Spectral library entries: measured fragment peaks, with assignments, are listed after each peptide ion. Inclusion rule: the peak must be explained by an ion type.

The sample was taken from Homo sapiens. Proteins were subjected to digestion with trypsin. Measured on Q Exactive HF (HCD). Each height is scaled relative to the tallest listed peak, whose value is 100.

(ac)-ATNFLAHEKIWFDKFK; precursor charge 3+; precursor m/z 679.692
147.113	55	y1
215.104	36	b2
294.182	77	y2
311.137	50	b3-H2O
329.147	40	b3
422.277	37	y3
476.216	35	b4
684.372	75	y5
689.372	52	y10 2+
724.893	50	y11 2+
725.394	61	y11 2+ isotope
781.434	63	y12 2+
854.974	56	y13 2+
855.471	96	y13 2+ isotope
870.456	100	y6
903.482	35	y14-NH3 2+
911.986	40	y14 2+
983.544	76	y7
1111.626	38	y8
1240.677	40	y9
Match confidence: 99%

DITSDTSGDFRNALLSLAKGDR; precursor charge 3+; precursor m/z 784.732
175.120	31	y1
201.124	100	a2
229.119	32	b2
312.156	6	b3-H2O
330.167	13	b3
399.190	5	b4-H2O
475.260	8	y4
546.301	11	y5
641.371	9	y6-H2O
708.693	19	y20 3+
730.923	31	y13 2+
746.420	19	y7
816.940	12	y15 2+
860.470	25	y16 2+
910.988	28	y17 2+
911.488	36	y17 2+ isotope
959.494	5	y18-H2O 2+
968.503	35	y18 2+
1003.008	8	y19-H2O 2+
1012.019	57	y19 2+
1053.536	13	y20-H2O 2+
1062.541	90	y20 2+
Match confidence: 99%